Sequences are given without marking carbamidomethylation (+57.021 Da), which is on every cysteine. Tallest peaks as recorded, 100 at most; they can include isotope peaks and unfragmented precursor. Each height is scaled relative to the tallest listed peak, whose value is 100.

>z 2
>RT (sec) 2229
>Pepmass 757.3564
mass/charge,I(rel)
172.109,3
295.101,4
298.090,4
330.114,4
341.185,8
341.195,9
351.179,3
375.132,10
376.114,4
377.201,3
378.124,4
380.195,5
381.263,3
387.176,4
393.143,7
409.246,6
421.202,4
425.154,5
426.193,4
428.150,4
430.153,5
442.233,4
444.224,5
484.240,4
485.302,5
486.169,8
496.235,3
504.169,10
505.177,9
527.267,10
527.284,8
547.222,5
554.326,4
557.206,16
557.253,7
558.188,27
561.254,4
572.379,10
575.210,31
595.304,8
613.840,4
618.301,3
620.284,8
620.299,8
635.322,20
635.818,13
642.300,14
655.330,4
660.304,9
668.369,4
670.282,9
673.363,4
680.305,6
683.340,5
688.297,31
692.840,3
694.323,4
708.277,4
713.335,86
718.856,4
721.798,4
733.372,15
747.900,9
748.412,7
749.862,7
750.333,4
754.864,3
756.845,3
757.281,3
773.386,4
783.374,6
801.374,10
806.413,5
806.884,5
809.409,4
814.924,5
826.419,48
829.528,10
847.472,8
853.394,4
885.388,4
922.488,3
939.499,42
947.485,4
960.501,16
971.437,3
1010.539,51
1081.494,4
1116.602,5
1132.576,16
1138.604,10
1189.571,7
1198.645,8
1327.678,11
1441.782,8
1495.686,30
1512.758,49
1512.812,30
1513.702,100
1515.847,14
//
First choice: EDMQALIADWHGK, very high, 99%
PTMs: none
Intensity explained: 54%
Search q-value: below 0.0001
Source protein: Guanine deaminase (CCNA_02699, A0A0H3CCV3)
Residues: 177-189
Taxon: Caulobacter vibrioides
Measured neutral mass: 1512.698 Da
Residues the ladder does not order: H11-K13
Fragment annotation: 341.195: y3+; 375.132: internal-DMQ; 376.114: b3+; 444.224: internal-MQAL; 486.169: b4-H2O+; 504.169: b4+; 527.267: y4+; 557.206: b5-H2O+; 558.188: b5-NH3+; 575.210: b5+; 635.322: y11++; 635.818: y11++ 13C; 642.300: y5+; 660.304: a6+; 670.282: b6-H2O+; 688.297: b6+; 692.840: y12++; 713.335: y6+; 773.386: a7+; 783.374: b7-H2O+; 801.374: b7+; 809.409: y7-NH3+; 826.419: y7+; 922.488: y8-NH3+; 939.499: y8+; 1010.539: y9+; 1138.604: y10+; 1513.702: precursor+
Probably mixed in: IGVQGVNLLNETTR/2 at m/z 757.42, with 554.326: b6+; 620.299: y5+; 668.369: b7+; 1116.602: y10+

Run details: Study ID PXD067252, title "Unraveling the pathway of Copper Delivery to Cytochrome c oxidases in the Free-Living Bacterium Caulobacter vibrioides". Sample from Caulobacter vibrioides NA1000. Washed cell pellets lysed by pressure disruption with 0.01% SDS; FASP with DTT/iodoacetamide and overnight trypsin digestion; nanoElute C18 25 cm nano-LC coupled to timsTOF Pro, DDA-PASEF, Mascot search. Proteins were subjected to digestion with trypsin. Spectra from timsTOF Pro.